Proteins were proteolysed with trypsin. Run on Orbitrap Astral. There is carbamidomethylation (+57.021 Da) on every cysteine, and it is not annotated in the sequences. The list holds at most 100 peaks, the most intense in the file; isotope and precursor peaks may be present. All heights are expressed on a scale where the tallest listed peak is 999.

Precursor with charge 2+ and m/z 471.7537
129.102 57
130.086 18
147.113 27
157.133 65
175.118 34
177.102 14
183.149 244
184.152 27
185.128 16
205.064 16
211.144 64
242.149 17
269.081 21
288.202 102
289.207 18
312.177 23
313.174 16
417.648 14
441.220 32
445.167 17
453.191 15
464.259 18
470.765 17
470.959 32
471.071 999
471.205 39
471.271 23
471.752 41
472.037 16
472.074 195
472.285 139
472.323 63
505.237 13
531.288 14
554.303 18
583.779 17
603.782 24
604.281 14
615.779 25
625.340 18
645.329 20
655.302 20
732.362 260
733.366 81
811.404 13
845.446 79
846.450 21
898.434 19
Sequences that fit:
- PISNQDLR | 99%
PTMs: none
Theoretical neutral mass: 941.4930 Da
Mass error: -0.2 ppm
Explained intensity: 34%
Cleavages seen: 6 of 7
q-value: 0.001
Observed mass: 941.493 Da
Order not fixed by the main ion series: Q5-D6
Fragment assignments: y1 175.118 | a2 183.149 | a2 iso1 184.152 | b2 211.144 | y2 288.202 | y2 iso1 289.207 | int(SNQD) 445.167 | parent^2 471.752 | y4 531.288 | y5 645.329 | b6 655.302 | y6 732.362 | y6 iso1 733.366 | y7 845.446 | y7 iso1 846.450
Further peaks fit a co-eluting peptide: ALGM[Oxidation]QSGEAIEHR [z=3] - b2 185.128 | b3 242.149 | y2 312.177 | y3 441.220 | y4 554.303 | y5 625.340 | y7 811.404 | y8 898.434